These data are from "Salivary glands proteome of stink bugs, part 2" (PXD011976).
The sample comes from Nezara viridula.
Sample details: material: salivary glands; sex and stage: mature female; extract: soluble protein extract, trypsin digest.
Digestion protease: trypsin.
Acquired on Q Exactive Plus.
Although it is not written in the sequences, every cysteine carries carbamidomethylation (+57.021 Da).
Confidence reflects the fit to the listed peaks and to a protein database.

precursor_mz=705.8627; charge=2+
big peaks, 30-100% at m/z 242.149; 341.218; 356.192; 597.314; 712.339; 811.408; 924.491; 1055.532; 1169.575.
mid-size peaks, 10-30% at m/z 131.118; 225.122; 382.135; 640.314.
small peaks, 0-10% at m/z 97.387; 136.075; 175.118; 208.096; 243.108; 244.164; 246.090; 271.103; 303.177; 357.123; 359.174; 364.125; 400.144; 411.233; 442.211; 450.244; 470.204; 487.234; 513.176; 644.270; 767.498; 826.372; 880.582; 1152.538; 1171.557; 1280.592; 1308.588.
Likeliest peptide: IQNMLVDFFQR, firm, 99%
Modifications: none | Bonds covered: 9 of 10 | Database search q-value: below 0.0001 | Protein's organism: Nezara viridula | Neutral mass: 1409.711 Da | Residues whose order the peaks leave open: I1-Q2
Fragment annotation:
y1: 175.118
b2-NH3: 225.122
b2: 242.149
internal-QN: 243.108
internal-NM: 246.090
y2: 303.177
b3: 356.192
internal-NML: 359.174
y3: 450.244
b4-NH3: 470.204
b4: 487.234
y4: 597.314
y10-H2O^2+: 640.314
y5: 712.339
y6: 811.408
y7: 924.491
y8: 1055.532
y9-NH3: 1152.538
y9: 1169.575